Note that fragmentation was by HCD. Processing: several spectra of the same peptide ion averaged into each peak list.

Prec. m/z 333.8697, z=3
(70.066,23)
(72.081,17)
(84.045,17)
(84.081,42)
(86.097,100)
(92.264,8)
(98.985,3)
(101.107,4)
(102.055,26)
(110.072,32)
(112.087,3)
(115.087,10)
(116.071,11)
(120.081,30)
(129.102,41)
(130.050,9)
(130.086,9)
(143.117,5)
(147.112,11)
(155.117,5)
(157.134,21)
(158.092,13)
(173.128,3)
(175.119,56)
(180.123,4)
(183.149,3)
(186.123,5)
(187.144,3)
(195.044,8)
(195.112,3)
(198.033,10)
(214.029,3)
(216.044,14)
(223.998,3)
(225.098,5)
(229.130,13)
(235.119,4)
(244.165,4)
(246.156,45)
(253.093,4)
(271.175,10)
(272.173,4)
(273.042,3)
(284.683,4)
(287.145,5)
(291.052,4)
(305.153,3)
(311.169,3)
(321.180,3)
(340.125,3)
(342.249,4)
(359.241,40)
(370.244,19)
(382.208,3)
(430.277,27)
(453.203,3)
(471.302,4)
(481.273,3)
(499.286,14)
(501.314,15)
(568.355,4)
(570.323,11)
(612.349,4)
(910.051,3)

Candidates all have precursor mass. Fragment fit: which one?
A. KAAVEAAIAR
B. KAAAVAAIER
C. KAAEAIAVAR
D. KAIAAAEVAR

Answer: A

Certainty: very strong, 99%
Fragment assignments: 72.081 -> immonium V | 84.045 -> immonium E-H2O | 84.081 -> immonium K-NH3 | 86.097 -> immonium L/I | 101.107 -> a1 | 102.055 -> immonium E | 112.087 -> immonium R-NH3 | 158.092 -> y1-NH3 | 175.119 -> y1 | 180.123 -> y3^2+ | 229.130 -> y2-NH3 | 246.156 -> y2 | 271.175 -> b3 | 321.180 -> b7^2+ | 342.249 -> a4 | 359.241 -> y3 | 370.244 -> b4 | 430.277 -> y4 | 481.273 -> b5-H2O | 499.286 -> b5 | 501.314 -> y5 | 570.323 -> b6 | 612.349 -> y6-H2O